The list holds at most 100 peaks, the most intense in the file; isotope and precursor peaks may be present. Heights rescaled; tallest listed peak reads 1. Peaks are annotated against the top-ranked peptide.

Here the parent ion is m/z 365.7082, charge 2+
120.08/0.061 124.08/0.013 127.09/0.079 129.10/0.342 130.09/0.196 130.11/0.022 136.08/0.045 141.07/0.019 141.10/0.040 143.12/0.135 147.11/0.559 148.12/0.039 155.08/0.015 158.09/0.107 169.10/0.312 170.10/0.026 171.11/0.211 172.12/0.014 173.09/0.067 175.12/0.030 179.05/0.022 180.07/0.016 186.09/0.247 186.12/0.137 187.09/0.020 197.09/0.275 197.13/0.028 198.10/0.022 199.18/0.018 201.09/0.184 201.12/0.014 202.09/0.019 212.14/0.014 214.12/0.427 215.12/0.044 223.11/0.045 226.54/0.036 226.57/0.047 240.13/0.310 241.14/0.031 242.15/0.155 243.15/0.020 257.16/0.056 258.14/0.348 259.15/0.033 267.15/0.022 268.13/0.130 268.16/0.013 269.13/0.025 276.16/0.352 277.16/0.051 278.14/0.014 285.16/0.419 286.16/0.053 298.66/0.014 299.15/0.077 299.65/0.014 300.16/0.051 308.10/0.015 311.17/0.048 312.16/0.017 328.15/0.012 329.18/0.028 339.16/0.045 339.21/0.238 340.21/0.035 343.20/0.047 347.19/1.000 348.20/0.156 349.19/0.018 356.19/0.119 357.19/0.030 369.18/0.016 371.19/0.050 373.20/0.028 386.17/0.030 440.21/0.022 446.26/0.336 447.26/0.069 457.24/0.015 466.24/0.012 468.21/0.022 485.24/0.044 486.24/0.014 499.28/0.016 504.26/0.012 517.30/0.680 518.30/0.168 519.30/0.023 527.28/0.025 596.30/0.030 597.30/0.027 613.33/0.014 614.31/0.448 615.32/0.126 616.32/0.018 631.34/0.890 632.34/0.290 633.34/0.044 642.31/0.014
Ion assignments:
147.11 y1
276.16 y2
446.26 y4
631.34 y6
171.11 b2
285.16 b3
356.19 b4
129.10 y1-H2O
130.09 y1-NH3
258.14 y2-H2O
613.33 y6-H2O
614.31 y6-NH3
267.15 b3-H2O
268.13 b3-NH3
339.16 b4-NH3
143.12 a2
257.16 a3
158.09 int AN-CO
186.09 int AN
300.16 int AVE
130.11 y1-H2O M+1
148.12 y1 M+1
172.12 b2 M+1
187.09 int AN M+1
269.13 b3-NH3 M+1
277.16 y2 M+1
286.16 b3 M+1
447.26 y4 M+1
615.32 y6-NH3 M+1
616.32 y6-NH3 M+2
632.34 y6 M+1
633.34 y6 M+2
Ranking:
  VANAVEK [very strong, 98%]
Elemental formula: C31H55N9O11; Theoretical neutral mass: 729.4021 Da; Intensity explained: 51%; Backbone bonds with an ion: 6 of 6; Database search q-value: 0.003; Order taken from the database: none

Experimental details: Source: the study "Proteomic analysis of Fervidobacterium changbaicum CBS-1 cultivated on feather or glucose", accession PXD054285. The analysed material came from Fervidobacterium changbaicum. Bead-beating protein extraction, short SDS-PAGE migration, single band excision, cysteine alkylation, trypsin digestion; Exploris 480 data-dependent acquisition, label-free spectral counting. The sample: strain: CBS-1; genome: CP026721. The peptides result from digestion with trypsin. The instrument in this experiment was Orbitrap Exploris 480.